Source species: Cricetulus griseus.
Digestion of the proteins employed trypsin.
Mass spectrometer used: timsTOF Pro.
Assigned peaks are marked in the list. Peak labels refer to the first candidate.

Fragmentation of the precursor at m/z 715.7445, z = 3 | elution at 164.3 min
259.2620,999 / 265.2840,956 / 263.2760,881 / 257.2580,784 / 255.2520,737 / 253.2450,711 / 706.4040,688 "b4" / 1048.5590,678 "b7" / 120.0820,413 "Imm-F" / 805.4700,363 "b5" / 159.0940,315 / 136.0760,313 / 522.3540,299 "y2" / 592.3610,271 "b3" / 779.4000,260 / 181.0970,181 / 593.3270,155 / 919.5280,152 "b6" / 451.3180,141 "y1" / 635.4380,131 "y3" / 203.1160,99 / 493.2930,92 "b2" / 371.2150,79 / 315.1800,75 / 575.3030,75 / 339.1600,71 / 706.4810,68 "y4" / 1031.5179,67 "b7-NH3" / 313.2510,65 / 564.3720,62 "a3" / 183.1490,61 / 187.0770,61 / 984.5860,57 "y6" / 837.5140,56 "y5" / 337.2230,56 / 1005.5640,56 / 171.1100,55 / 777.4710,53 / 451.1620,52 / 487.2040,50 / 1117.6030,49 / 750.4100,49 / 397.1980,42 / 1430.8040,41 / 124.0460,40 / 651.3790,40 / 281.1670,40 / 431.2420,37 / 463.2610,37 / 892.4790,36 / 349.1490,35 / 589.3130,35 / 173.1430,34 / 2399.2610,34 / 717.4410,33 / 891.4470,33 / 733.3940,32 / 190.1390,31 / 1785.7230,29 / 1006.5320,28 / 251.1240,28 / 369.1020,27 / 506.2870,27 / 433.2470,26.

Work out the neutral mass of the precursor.
First m/z − 1.00728, then × 3: 2144.212 Da.

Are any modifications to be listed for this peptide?
Yes, specifically a TMTpro tag on the N-terminus and a TMTpro tag on K14.

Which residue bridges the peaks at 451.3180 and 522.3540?
Gap 71.0360: alanine (A), residue mass 71.0371.

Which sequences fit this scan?
(+304.21)-TSVNVNEIFMAIAK(+304.21) (confidence 0.99)

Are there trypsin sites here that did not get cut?
There are none.